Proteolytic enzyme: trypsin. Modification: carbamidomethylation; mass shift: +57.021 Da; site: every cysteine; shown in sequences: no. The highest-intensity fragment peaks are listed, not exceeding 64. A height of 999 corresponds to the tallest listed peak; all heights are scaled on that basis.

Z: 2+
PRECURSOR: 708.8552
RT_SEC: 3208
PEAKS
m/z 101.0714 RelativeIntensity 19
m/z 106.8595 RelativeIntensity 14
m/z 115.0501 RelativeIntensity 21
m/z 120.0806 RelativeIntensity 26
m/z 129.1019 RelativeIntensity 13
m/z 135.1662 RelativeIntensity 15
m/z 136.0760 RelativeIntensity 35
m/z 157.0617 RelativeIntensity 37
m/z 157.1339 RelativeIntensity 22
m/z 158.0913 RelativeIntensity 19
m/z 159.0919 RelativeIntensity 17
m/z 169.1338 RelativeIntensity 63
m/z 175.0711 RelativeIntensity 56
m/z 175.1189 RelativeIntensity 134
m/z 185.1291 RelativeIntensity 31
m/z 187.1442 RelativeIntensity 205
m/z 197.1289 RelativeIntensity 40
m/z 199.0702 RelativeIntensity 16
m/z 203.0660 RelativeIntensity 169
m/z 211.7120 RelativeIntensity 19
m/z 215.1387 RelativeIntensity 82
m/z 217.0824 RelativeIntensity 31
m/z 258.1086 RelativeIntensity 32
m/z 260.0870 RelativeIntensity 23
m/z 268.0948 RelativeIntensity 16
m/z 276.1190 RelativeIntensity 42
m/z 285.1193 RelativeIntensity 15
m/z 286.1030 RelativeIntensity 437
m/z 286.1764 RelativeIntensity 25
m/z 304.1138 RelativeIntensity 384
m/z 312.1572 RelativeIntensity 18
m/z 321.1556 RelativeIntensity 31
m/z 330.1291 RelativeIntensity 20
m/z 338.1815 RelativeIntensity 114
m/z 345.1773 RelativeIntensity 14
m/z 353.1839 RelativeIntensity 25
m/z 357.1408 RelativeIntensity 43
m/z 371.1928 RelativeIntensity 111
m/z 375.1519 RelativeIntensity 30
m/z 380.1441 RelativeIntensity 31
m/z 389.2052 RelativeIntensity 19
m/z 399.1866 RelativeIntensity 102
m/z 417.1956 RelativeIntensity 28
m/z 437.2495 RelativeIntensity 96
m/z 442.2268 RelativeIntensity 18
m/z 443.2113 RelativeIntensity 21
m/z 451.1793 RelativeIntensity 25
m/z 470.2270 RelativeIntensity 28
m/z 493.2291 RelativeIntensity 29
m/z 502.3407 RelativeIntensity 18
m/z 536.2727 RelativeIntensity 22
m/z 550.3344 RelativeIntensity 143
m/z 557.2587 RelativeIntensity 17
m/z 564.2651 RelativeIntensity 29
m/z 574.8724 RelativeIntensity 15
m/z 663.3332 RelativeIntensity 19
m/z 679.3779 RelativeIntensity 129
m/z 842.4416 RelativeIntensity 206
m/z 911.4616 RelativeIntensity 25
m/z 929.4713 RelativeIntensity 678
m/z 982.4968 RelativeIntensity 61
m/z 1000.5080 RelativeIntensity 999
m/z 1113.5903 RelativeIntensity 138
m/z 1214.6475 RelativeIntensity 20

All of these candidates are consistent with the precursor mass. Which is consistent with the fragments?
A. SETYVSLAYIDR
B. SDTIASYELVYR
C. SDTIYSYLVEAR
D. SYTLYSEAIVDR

Chosen: B (SDTIASYELVYR). Matched fragment ions of the b and y series: 2 for A, 13 for B, 7 for C and 1 for D.

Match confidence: near certain
Marked peaks: {"y1 +R": 175.12, "y2 +Y": 338.18, "y3 +V": 437.25, "y4 +L": 550.33, "y5 +E": 679.38, "y6 +Y": 842.44, "y7 +S": 929.47, "y8 +A": 1000.51, "y9 +I": 1113.59, "y10 +T": 1214.65, "b2 +SD": 203.07, "b3 +T": 304.11, "b4 +I": 417.20, "y1-17": 158.09, "y2-17": 321.16, "y7-18": 911.46, "y8-18": 982.50, "b3-18": 286.10, "b4-18": 399.19, "b5-18": 470.23, "b6-18": 557.26, "a2": 175.07, "a3": 276.12, "a4": 389.21, "internal IA-28": 157.13, "internal IA": 185.13, "internal TI-28": 187.14, "internal TI-18": 197.13, "internal DT-18": 199.07, "internal TI": 215.14, "internal DT": 217.08, "internal TIA": 286.18, "internal SYE": 380.14, "internal ASYE": 451.18, "internal SYEL": 493.23, "immonium Y": 136.08}